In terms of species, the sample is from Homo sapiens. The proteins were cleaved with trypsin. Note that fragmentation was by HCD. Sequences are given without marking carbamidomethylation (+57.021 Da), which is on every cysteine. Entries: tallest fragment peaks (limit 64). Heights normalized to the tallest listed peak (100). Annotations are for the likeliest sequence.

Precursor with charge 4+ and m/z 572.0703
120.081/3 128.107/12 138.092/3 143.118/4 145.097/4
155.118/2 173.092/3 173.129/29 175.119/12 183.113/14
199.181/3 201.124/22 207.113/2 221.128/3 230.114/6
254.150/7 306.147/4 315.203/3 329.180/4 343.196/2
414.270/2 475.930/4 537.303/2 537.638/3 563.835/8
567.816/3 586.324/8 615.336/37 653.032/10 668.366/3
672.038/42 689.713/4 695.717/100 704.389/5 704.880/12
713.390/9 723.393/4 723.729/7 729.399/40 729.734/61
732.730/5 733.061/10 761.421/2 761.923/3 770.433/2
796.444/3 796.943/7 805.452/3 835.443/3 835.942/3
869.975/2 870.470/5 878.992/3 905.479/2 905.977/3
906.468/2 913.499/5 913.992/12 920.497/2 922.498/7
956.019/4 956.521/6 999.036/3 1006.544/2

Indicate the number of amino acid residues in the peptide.
The peptide is 20 residues long.

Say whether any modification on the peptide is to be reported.
The answer is no.

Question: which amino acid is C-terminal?
It is arginine (R).

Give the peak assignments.
175.119 = y1 +R, 563.835 = y8^2+, 713.390 = y11^2+ +PSD, 475.930 = y11^3+, 805.452 = y13^2+ +AI, 537.303 = y13^3+, 878.992 = y14^2+ +F, 586.324 = y14^3+, 922.498 = y15^2+ +S, 615.336 = y15^3+, 653.032 = y16^3+ +I, 672.038 = y17^3+ +G, 695.717 = y18^3+ +A, 729.399 = y19^3+ +T, 201.124 = b2 +VT, 329.180 = b4 +AG, 704.389 = b19^3+, 704.880 = y11-NH3^2+, 761.421 = y12-NH3^2+, 796.444 = y13-H2O^2+, 796.943 = y13-NH3^2+, 869.975 = y14-H2O^2+, 870.470 = y14-NH3^2+, 913.499 = y15-H2O^2+, 913.992 = y15-NH3^2+, 999.036 = y17-NH3^2+, 183.113 = b2-H2O, 254.150 = b3-H2O, 173.129 = a2, 567.816 = p-NH3^4+, 145.097 = internal-TA-CO, 173.092 = internal-TA, 230.114 = internal-TAG, 306.147 = internal-SFA, 343.196 = internal-TAGI, 120.081 = Imm-F, 537.638 = y13^3+ isotope, 729.734 = y19^3+ isotope, 761.923 = y12-NH3^2+ isotope

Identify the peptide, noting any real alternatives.
VTAGISFAIPSDRLREFLHR - very strong

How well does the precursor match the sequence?
The calculated m/z is 572.0683, so the error is +3.5 ppm.

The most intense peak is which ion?
Ion: y18^3+. m/z: 695.717. Corresponds to the last 18 residues (AGISFAIPSDRLREFLHR), charge 3+.